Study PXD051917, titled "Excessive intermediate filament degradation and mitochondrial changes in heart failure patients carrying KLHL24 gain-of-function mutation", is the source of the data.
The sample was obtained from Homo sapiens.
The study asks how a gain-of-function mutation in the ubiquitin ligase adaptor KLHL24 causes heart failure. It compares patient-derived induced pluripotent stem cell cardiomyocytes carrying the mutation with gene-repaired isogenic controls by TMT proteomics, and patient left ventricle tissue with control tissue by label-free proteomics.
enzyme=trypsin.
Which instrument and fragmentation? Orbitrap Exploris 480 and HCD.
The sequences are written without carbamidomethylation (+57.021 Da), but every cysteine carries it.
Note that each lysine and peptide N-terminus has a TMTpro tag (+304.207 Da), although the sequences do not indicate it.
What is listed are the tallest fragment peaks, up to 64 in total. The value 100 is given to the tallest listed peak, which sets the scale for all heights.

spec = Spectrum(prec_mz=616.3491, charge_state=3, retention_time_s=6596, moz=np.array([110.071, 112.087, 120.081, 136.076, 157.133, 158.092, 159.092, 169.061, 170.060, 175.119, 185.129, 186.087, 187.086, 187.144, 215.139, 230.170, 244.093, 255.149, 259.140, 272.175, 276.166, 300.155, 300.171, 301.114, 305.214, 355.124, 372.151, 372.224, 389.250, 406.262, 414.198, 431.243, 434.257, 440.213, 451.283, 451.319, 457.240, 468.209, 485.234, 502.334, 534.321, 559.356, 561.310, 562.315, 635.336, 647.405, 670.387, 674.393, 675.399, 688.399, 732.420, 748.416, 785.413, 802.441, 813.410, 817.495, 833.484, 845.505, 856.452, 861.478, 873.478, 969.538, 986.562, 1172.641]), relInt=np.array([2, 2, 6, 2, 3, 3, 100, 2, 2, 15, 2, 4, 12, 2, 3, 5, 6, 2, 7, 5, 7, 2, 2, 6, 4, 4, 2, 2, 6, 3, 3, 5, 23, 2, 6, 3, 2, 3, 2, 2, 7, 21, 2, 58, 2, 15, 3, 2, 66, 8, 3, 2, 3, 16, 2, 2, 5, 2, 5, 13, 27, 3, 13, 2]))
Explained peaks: 175.119 y1 +R | 276.166 y2 +T | 389.250 y3 +I | 502.334 y4 +L | 559.356 y5 +G | 688.399 y6 +E | 802.441 y7 +N | 873.478 y8 +A | 986.562 y9 +L | 1172.641 y10 +W | 434.257 b1 +E | 562.315 b2 +Q | 675.399 b3 +L | 861.478 b4 +W | 158.092 y1-NH3 | 259.140 y2-NH3 | 372.224 y3-NH3 | 670.387 y6-H2O | 785.413 y7-NH3 | 856.452 y8-NH3 | 969.538 y9-NH3 | 406.262 a1 | 534.321 a2 | 647.405 a3 | 833.484 a4 | 157.133 int LA-CO | 185.129 int LA | 186.087 int AN | 187.144 int IT-CO | 215.139 int IT | 244.093 int NE | 272.175 int LW-CO | 300.155 int EGL | 300.171 int LW | 301.114 int NEG | 372.151 int ANEG | 414.198 int NEGL | 112.087 immonium R-NH3 | 159.092 immonium W | 305.214 whole tag
Leading candidate: EQLWLANEGLITR (0.99)
PTMs: only the fixed ones | Chemical formula: C77[13C]7H136N20[15N]2O24 | Calculated mass: 1846.0273 Da | Precursor error: -1.0 ppm | Backbone bonds with an ion: 12 of 12 | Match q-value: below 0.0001